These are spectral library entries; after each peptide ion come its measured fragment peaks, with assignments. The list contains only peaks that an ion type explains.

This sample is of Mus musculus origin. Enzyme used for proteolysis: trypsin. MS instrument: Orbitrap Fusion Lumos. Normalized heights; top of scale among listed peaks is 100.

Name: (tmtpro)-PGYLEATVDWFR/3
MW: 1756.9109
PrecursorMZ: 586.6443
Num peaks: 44
120.080 10 immonium F
136.075 22 immonium Y
155.081 2 AT-H2O internal
158.092 3 y1-NH3
159.091 6 immonium W
173.092 3 AT internal
173.128 5 TV-CO internal
175.119 15 y1
183.076 3 EA-H2O internal
183.113 1 TV-H2O internal
201.087 2 EA internal
201.123 2 TV internal
215.139 3 LE-CO internal
243.134 6 LE internal
274.118 2 DW-CO internal
302.113 4 DW internal
305.160 8 y2-NH3
305.214 12 whole tag
316.150 3 TVD internal
322.187 5 y2
387.187 1 ATVD internal
431.293 1 a2
459.288 46 b2
491.239 3 y3-NH3
508.266 42 y3
594.356 36 a3
606.266 3 y4-NH3
622.351 100 b3
623.293 31 y4
707.440 5 a4
722.361 21 y5
735.435 37 b4
823.408 28 y6
836.481 2 a5
864.477 15 b5
876.434 6 y7-H2O
894.445 31 y7
935.513 4 b6
1005.476 12 y8-H2O
1018.550 3 b7-H2O
1023.487 21 y8
1118.559 1 y9-H2O
1136.571 2 y9
1757.926 5 parent
Probability correct: 99%

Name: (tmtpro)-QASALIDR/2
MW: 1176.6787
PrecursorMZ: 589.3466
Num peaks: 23
112.087 5 immonium R-NH3
158.092 13 y1-NH3
175.118 100 y1
212.102 10 ASA-H2O internal
230.113 4 ASA internal
273.118 10 y2-NH3
290.145 5 y2
305.214 24 whole tag
343.196 6 ASAL internal
386.202 4 y3-NH3
403.229 4 y3
433.272 15 b1
504.308 4 b2
516.312 5 y4
573.331 5 b3-H2O
587.349 5 y5
591.341 14 b3
634.383 4 a4
644.367 4 b4-H2O
662.377 31 b4
674.382 7 y6
745.418 10 y7
775.461 17 b5
Probability correct: 99%

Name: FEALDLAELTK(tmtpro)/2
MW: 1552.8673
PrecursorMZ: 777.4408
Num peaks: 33
120.080 61 immonium F
157.133 12 AL-CO internal
173.092 6 EA-CO internal
183.076 3 EA-H2O internal
185.128 21 AL internal
197.128 3 LT-H2O internal
201.087 16 EA internal
201.123 15 LD-CO internal
215.139 5 LT internal
229.118 21 LD internal
243.133 5 EL internal
249.123 47 a2
277.118 100 b2
296.160 5 EAL-H2O internal
300.155 28 ALD internal
305.214 40 whole tag
314.171 9 EAL internal
342.201 5 LDL internal
348.155 56 b3
429.197 15 EALD internal
433.244 6 a4
451.319 78 y1
461.239 6 b4
534.356 5 y2-H2O
552.367 63 y2
558.256 4 b5-H2O
576.266 8 b5
665.451 36 y3
689.353 4 b6
794.494 22 y4
865.531 27 y5
978.615 10 y6
1093.638 4 y7
Probability correct: 99%